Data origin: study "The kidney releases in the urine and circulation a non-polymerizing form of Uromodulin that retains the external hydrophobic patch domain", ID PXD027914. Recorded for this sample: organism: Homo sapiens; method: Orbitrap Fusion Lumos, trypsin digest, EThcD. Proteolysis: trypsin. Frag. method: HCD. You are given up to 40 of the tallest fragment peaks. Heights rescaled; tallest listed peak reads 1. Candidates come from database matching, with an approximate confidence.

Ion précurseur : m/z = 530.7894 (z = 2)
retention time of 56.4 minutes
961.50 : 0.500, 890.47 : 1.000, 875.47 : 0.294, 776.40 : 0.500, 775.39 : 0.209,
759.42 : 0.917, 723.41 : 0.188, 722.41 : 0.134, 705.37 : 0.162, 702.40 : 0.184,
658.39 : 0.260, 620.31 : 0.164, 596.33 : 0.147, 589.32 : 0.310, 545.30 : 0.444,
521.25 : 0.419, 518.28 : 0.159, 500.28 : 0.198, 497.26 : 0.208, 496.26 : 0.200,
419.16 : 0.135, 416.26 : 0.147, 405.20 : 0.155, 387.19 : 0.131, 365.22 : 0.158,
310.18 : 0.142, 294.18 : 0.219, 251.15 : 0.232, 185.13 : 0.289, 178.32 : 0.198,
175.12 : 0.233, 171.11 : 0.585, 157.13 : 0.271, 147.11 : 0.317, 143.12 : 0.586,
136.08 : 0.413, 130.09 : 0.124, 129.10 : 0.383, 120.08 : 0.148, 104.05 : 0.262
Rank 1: VAMGLAIEEK
Confidence in the match: 50%
Next best: VAMGLALEEK (50%)
Neutral mass: 1059.564 Da
Peak identities (best match): 890.47 is y8, 759.42 is y7, 143.12 is a2, 171.11 is b2, 961.50 is y9, 129.10 is y1-H2O, 147.11 is y1, 589.32 is y5, 185.13 is int. LA, 157.13 is int. LA-CO, 104.05 is Imm-M, 702.40 is y6, 518.28 is y4, 405.20 is y3, 387.19 is y3-H2O, 130.09 is y1-NH3